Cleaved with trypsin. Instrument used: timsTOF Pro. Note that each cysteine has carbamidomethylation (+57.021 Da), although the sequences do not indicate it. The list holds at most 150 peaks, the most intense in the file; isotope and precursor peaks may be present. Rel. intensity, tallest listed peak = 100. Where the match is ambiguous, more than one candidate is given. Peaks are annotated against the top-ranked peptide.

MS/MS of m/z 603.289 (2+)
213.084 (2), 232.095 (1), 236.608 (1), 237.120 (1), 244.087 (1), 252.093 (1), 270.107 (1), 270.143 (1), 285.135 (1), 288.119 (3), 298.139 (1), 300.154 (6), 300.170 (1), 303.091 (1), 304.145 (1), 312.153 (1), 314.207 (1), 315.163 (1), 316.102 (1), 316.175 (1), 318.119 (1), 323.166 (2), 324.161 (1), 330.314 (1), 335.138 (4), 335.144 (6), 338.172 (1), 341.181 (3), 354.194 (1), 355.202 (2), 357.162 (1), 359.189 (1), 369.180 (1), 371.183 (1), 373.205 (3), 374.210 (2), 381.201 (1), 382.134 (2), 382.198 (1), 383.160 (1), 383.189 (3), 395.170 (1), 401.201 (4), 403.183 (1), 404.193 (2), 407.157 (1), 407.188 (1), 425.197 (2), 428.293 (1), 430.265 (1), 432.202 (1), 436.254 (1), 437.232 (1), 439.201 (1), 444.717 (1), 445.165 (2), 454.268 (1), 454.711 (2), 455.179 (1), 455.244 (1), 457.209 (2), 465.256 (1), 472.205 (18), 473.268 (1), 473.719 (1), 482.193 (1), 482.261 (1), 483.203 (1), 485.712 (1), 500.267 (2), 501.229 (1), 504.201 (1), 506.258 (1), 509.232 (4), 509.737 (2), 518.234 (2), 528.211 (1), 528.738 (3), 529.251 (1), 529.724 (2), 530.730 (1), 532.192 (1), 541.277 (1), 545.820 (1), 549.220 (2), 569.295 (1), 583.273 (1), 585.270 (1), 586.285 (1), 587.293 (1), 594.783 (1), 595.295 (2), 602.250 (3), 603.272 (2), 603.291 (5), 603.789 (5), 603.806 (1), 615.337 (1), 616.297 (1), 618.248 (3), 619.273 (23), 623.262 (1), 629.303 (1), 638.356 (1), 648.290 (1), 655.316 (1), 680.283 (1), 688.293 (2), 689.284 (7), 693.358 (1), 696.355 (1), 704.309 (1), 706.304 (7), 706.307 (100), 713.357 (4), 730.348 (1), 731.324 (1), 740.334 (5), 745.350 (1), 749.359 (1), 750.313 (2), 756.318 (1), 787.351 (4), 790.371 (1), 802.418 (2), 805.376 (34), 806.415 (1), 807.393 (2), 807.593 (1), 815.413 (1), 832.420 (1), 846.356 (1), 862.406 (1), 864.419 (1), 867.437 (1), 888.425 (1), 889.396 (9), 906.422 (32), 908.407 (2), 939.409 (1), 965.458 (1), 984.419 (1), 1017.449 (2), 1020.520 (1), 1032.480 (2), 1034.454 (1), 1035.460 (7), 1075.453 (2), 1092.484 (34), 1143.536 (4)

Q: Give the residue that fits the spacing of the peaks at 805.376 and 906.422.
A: That is a gap of 101.046, so it matches threonine (T) (residue mass 101.048).

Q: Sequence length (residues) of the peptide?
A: It contains 10 residues.

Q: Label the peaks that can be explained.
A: 270.107 [int. GET-H2O], 285.135 [int. FH], 288.119 [int. GET], 300.154 [b3], 318.119 [y2-NH3], 335.144 [y2], 373.205 [a4], 383.189 [b4-H2O], 401.201 [b4], 445.165 [int. FHC], 455.179 [y3-NH3], 472.205 [y3], 482.261 [b5-H2O], 500.267 [b5], 509.232 [y8-H2O(2+)], 509.737 [y8-H2O(2+) 13C], 518.234 [y8(2+)], 532.192 [int. SFHC], 569.295 [b6-H2O], 603.291 [precursor(2+)], 603.789 [precursor(2+) 13C], 619.273 [y4], 688.293 [y5-H2O], 689.284 [y5-NH3], 706.307 [y5], 805.376 [y6], 889.396 [y7-NH3], 906.422 [y7], 1017.449 [y8-H2O], 1035.460 [y8], 1075.453 [y9-NH3], 1092.484 [y9]

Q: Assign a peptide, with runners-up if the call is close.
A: LGETVSFHCR
Certainty: 99%

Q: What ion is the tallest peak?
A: The identity of the m/z 706.307 peak is y5: the last 5 residues (SFHCR), charge 1+.

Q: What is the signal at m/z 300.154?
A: Peak m/z 300.154 -> b3: the first 3 residues (LGE), charge 1+.

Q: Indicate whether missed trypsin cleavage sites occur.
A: No missed sites.